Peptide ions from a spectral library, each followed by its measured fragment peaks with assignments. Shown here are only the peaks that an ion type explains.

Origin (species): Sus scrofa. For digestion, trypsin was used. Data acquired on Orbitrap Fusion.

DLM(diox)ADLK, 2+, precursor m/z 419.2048
- 129.104 | 166 y1-18
- 130.088 | 99 y1-17
- 147.114 | 225 y1
- 201.126 | 1000 a2
- 207.082 | 93 internal-M(diox)A-28
- 211.110 | 13 b2-18
- 229.121 | 91 b2
- 235.077 | 152 internal-M(diox)A
- 242.189 | 50 y2-18
- 243.173 | 13 y2-17
- 249.128 | 26 internal-LM(diox)-28
- 260.200 | 381 y2
- 277.125 | 37 internal-LM(diox)
- 350.106 | 496 internal-M(diox)AD
- 357.217 | 11 y3-18
- 374.142 | 10 b3-18
- 375.229 | 66 y3
- 392.154 | 36 b3
- 435.195 | 17 a4
- 446.266 | 112 y4
- 463.191 | 30 b4
- 591.288 | 12 y5-18
- 609.298 | 321 y5
- 722.384 | 13 y6
How sure: fairly high, 90%